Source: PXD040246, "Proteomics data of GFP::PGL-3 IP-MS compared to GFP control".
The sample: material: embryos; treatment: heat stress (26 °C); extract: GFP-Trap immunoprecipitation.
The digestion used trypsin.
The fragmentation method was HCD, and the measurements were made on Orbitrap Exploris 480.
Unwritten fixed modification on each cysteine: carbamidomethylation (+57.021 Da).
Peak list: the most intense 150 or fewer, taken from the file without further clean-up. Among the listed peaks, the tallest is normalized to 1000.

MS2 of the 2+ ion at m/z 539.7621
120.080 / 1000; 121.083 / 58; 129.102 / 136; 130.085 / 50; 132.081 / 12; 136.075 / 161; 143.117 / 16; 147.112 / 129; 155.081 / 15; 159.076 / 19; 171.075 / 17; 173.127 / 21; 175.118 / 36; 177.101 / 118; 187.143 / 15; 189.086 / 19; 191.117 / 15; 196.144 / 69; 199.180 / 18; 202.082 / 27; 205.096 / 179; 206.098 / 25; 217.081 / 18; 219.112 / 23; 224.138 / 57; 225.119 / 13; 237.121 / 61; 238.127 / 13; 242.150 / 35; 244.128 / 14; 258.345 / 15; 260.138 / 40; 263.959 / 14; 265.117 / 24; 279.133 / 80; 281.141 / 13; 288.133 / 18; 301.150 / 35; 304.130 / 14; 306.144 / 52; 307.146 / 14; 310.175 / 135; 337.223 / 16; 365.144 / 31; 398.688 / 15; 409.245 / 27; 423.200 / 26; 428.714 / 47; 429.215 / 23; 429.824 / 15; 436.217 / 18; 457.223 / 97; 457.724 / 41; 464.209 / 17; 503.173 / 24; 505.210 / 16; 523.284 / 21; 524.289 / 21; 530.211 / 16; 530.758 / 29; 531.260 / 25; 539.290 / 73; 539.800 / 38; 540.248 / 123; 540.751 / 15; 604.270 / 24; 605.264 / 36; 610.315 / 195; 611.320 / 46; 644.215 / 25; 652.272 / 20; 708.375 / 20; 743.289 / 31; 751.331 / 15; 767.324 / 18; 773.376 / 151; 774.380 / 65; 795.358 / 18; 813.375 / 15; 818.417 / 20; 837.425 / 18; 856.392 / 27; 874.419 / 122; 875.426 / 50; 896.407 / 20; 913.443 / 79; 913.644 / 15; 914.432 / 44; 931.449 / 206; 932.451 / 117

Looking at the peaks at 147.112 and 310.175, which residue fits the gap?
The difference is 163.063, which corresponds to tyrosine (Y), residue mass 163.063.

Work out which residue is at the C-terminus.
Lysine (K)

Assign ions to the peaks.
147.112 y(1), 310.175 y(2), 409.245 y(3), 523.284 y(4), 610.315 y(5), 773.376 y(6), 874.419 y(7), 931.449 y(8), 205.096 b(2), 306.144 b(3), 129.102 y(1)-18, 130.085 y(1)-17, 428.714 y(7)-18(2+), 913.443 y(8)-18, 914.432 y(8)-17, 457.223 y(8)-18(2+), 288.133 b(3)-18, 652.272 b(6)-18, 751.331 b(7)-18, 177.101 a(2), 530.758 p-18(2+), 159.076 int GT, 202.082 int SN, 237.121 int TY-28, 265.117 int TY, 301.150 int SNV, 365.144 int YSN, 464.209 int YSNV, 120.080 F immonium, 136.075 Y immonium, 121.083 F immonium+i, 206.098 b(2)+i, 238.127 int TY-28+i, 307.146 b(3)+i, 429.215 y(7)-18(2+)+i, 457.724 y(8)-18(2+)+i, 531.260 p-18(2+)+i, 611.320 y(5)+i, 774.380 y(6)+i, 875.426 y(7)+i, 932.451 y(8)+i

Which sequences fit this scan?
- FGTYSNVYK (prob. 99%)

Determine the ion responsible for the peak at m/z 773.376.
Peak m/z 773.376 -> y(6): the last 6 residues (YSNVYK), charge 1+.

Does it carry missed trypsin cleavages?
Zero.

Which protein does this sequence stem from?
Peroxiredoxin-like 2A (CELE_R53.5, Q22020), residues 153 to 161.